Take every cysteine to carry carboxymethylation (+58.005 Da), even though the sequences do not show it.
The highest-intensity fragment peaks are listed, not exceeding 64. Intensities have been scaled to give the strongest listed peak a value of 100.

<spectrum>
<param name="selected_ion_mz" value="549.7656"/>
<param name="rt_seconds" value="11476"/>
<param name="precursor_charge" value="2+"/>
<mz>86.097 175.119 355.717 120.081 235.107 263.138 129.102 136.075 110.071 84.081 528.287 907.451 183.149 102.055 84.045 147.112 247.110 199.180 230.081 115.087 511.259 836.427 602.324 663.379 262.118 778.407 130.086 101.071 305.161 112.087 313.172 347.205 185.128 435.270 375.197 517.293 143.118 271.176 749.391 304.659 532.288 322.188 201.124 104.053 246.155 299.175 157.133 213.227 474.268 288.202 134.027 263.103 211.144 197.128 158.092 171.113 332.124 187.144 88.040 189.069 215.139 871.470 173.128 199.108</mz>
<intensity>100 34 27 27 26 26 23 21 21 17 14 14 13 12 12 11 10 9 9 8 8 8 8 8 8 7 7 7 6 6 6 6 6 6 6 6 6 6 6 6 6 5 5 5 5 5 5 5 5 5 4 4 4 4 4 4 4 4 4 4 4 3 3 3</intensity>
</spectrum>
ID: DFSFQVEAR
Assignment confidence: 99%
Modifications: none; Elemental formula: C49H71N13O16; Matched intensity: 26%; Cleavages seen: 7 of 8; Precursor neutral mass: 1097.517 Da
Peak annotations:
| m/z | ion |
|---|---|
| 175.119 | y(1) |
| 120.081 | F immonium |
| 235.107 | a(2) |
| 102.055 | E immonium |
| 84.045 | E-H2O immonium |
| 836.427 | y(7) |
| 602.324 | y(5) |
| 101.071 | Q immonium |
| 112.087 | R-NH3 immonium |
| 375.197 | y(3) |
| 749.391 | y(6) |
| 246.155 | y(2) |
| 474.268 | y(4) |
| 263.103 | b(2) |
| 158.092 | y(1)-NH3 |
| 332.124 | b(3)-H2O |
| 88.040 | a(1) |

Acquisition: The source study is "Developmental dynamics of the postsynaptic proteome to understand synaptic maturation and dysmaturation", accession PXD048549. Species listed for the study: Callithrix jacchus and Mus musculus. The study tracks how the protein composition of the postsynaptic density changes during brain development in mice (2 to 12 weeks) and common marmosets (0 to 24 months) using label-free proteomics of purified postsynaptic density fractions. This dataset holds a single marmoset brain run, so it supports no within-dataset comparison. The sample: health: normal; time: adult; extract: postsynaptic density fraction. Proteolysis was carried out with trypsin. Recorded with HCD fragmentation (instrument: Q Exactive HF-X).